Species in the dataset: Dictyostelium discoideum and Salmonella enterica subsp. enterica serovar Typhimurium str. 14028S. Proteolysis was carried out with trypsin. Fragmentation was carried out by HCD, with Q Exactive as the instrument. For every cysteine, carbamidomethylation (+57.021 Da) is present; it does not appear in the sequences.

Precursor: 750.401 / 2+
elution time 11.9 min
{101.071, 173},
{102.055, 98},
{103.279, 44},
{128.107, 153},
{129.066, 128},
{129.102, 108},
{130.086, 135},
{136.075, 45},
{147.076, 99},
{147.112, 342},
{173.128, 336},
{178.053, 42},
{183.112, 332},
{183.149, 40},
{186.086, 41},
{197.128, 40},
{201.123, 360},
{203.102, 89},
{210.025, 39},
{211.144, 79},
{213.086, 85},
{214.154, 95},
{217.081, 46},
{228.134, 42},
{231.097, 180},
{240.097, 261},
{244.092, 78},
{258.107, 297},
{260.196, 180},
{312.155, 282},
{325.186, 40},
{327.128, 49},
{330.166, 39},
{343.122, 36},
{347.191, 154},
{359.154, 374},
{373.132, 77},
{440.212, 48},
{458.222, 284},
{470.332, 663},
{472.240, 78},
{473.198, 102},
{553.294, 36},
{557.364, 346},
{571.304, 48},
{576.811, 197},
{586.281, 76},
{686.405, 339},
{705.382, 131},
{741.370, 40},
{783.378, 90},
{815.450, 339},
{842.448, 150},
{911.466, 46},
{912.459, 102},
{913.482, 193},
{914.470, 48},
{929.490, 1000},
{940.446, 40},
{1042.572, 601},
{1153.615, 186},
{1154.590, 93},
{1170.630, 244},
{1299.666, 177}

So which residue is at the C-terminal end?
Lysine, i.e. K.

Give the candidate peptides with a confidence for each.
VTEQINEESPLIK
Match probability: 99%
Also possible: none found

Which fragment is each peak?
Q immonium: 101.071
E immonium: 102.055
y1-H2O: 129.102
y1-NH3: 130.086
y1: 147.112
a2: 173.128
b2-H2O: 183.112
PL-CO internal: 183.149
b2: 201.123
TE-CO internal: 203.102
PL internal: 211.144
TE-H2O internal: 213.086
ES internal: 217.081
IN internal: 228.134
TE internal: 231.097
EQ-H2O internal: 240.097
NE internal: 244.092
EQ internal: 258.107
y2: 260.196
b3-H2O: 312.155
b3: 330.166
TEQ internal: 359.154
NEE internal: 373.132
b4-H2O: 440.212
b4: 458.222
y4: 470.332
TEQI internal: 472.240
b5-H2O: 553.294
y5: 557.364
b5: 571.304
y10-H2O++: 576.811
y6: 686.405
y7: 815.450
y8-NH3: 912.459
y8: 929.490
y9: 1042.572
y10-NH3: 1153.615
y10: 1170.630
y11: 1299.666